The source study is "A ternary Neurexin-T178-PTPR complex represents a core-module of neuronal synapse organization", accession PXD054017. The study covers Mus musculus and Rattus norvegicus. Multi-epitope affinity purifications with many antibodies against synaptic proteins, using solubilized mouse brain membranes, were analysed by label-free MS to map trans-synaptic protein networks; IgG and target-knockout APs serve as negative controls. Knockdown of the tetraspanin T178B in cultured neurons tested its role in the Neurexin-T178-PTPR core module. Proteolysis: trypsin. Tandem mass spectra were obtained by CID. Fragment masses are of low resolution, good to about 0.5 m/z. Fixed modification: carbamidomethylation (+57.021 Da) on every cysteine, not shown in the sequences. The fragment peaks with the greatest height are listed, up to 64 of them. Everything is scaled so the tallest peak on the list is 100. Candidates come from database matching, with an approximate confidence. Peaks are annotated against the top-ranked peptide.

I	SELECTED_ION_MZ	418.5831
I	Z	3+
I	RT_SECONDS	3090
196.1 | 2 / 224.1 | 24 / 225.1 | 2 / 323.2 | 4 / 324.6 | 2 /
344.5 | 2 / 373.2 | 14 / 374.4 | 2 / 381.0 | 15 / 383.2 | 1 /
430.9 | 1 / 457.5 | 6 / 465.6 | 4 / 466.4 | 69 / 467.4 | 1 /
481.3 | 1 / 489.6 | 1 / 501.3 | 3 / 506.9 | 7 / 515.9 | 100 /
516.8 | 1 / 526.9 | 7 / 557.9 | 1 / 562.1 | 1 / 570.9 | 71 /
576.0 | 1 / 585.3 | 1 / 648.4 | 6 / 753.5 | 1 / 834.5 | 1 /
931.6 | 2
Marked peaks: none
Suggested sequence: none found
Observed mass: 1252.727 Da